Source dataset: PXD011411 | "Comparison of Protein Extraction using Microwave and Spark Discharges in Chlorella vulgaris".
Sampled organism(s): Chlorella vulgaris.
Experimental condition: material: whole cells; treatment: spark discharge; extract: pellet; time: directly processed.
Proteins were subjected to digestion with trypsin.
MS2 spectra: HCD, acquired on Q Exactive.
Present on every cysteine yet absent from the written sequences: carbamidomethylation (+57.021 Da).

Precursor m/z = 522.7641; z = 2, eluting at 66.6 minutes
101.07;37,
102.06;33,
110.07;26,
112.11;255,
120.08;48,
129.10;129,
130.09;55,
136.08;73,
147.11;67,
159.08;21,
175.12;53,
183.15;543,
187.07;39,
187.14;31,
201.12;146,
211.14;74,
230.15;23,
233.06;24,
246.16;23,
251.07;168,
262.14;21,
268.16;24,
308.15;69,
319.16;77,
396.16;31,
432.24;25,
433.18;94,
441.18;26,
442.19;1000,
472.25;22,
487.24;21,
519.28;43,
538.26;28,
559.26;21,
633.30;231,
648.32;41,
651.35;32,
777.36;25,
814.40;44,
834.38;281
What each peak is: [(147.11, "y(1) +K"), (262.14, "y(2) +D"), (319.16, "y(3) +G"), (432.24, "y(4) +L"), (519.28, "y(5) +S"), (648.32, "y(6) +E"), (777.36, "y(7) +E"), (834.38, "y(8) +G"), (211.14, "b(2) +[Delta:H(2)C(2)]-AL"), (268.16, "b(3) +G"), (129.10, "y(1)-H2O"), (130.09, "y(1)-NH3"), (183.15, "a(2)"), (102.06, "immonium E")]
Candidate sequences: {"[Delta:H(2)C(2)]-ALGEESLGDK": "80%", "other": "20%"}
Precursor neutral mass: 1043.514 Da